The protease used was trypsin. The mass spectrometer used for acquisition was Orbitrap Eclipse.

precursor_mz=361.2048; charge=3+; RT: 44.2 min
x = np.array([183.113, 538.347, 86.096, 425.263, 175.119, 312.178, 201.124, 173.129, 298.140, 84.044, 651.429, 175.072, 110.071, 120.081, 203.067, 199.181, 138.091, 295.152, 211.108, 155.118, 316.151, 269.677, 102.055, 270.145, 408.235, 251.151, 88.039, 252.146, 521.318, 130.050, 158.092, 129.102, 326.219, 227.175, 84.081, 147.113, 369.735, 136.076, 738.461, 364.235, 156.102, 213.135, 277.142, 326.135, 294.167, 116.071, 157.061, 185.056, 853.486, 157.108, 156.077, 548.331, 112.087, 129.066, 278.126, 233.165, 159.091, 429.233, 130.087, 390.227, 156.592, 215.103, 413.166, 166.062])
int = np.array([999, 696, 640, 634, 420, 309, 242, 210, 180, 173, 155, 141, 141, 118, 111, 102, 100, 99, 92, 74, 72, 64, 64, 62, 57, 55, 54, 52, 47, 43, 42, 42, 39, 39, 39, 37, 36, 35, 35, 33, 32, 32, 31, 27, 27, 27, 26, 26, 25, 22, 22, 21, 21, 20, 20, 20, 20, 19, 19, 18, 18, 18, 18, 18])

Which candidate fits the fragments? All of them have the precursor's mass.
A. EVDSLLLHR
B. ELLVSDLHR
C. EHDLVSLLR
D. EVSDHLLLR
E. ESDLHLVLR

Option A.

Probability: 99%
Peak assignments:
m/z 175.119: y(1)
m/z 312.178: y(2)
m/z 156.592: y(2) 2+
m/z 425.263: y(3)
m/z 213.135: y(3) 2+
m/z 538.347: y(4)
m/z 269.677: y(4) 2+
m/z 651.429: y(5)
m/z 326.219: y(5) 2+
m/z 738.461: y(6)
m/z 369.735: y(6) 2+
m/z 853.486: y(7)
m/z 157.108: y(1)-H2O
m/z 158.092: y(1)-NH3
m/z 294.167: y(2)-H2O
m/z 295.152: y(2)-NH3
m/z 408.235: y(3)-NH3
m/z 521.318: y(4)-NH3
m/z 211.108: b(2)-H2O
m/z 326.135: b(3)-H2O
m/z 413.166: b(4)-H2O
m/z 102.055: a(1)
m/z 201.124: a(2)
m/z 316.151: a(3)
m/z 175.072: internal DS-CO
m/z 185.056: internal DS-H2O
m/z 199.181: internal LL-CO
m/z 203.067: internal DS
m/z 215.103: internal VD
m/z 227.175: internal LL
m/z 251.151: internal LH
m/z 364.235: internal LLH
m/z 429.233: internal DSLL
m/z 84.044: Imm-E-H2O
m/z 86.096: Imm-L/I
m/z 88.039: Imm-D
m/z 110.071: Imm-H
m/z 112.087: Imm-R-NH3